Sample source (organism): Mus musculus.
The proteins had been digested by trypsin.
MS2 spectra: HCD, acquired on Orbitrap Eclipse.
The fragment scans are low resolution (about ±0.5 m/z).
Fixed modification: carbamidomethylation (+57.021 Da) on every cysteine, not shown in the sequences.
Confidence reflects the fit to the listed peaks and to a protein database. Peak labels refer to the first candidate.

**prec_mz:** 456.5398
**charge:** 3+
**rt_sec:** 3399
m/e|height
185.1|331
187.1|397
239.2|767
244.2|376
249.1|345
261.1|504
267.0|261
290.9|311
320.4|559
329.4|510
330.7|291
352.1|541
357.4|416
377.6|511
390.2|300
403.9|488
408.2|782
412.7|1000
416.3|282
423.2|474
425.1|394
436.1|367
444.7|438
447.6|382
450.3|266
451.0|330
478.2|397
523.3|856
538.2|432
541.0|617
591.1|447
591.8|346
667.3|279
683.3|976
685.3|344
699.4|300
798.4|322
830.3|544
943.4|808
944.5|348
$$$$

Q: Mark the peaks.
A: 187.1 = b2; 261.1 = y2; 390.2 = y3-H2O; 408.2 = y3; 423.2 = b7^2; 523.3 = y4; 538.2 = b5; 541.0 = y8^2; 667.3 = b6-H2O; 683.3 = y5; 685.3 = b6; 830.3 = y6; 943.4 = y7; 944.5 = y7 M+1

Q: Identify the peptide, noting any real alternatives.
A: DATHLFCDFNK, confident

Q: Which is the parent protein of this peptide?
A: DNA topoisomerase 2-binding protein 1 (Topbp1, Q6ZQF0), residues 1429 to 1439.

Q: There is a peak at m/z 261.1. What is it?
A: Assignment for m/z 261.1: y2, i.e. the last 2 residues (NK), charge 1+.

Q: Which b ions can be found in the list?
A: b2, b5, b6 and b7.